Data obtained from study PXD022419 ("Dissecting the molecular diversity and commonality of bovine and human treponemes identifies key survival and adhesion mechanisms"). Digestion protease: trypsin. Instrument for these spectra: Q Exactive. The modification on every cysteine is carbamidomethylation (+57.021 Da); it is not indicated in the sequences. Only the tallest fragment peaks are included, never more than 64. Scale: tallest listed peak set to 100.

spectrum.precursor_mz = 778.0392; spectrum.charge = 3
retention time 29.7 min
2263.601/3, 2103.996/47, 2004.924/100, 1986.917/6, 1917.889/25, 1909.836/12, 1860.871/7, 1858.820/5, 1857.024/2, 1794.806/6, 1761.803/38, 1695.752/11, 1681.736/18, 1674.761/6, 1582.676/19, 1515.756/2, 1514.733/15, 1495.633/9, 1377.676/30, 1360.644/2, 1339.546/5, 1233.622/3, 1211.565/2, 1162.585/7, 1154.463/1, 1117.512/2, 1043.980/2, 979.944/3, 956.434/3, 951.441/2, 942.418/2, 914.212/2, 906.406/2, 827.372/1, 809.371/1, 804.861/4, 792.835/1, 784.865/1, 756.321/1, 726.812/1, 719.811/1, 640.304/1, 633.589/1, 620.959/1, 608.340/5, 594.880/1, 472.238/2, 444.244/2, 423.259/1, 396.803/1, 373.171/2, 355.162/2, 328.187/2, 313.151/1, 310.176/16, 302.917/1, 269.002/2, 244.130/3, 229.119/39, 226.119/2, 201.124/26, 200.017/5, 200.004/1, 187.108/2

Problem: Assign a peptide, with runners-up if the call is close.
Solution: VEVSGVSCHGSAPERGDNAIYK
P(correct): 99%
Other possibilities: n/a

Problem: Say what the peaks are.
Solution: 310.176 [y(2)], 423.259 [y(3)], 608.340 [y(5)], 1162.585 [y(10)], 1233.622 [y(11)], 1377.676 [y(13)], 1514.733 [y(14)], 1674.761 [y(15)], 1761.803 [y(16)], 1860.871 [y(17)], 1917.889 [y(18)], 2004.924 [y(19)], 2103.996 [y(20)], 229.119 [b(2)], 328.187 [b(3)], 472.238 [b(5)], 1909.836 [b(19)], 1360.644 [y(13)-NH3], 1986.917 [y(19)-H2O], 1043.980 [y(20)-NH3^2], 201.124 [a(2)], 444.244 [a(5)], 187.108 [int(VS)], 226.119 [int(VSG-H2O)], 244.130 [int(VSG)], 313.151 [int(GSAP)], 373.171 [int(EVSG)]

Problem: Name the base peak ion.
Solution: Assignment for m/z 2004.924: y(19), i.e. the last 19 residues (SGVSCHGSAPERGDNAIYK), charge 1+.

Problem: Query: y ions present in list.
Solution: y2, y3, y5, y10, y11, y13, y14, y15, y16, y17, y18, y19 and y20.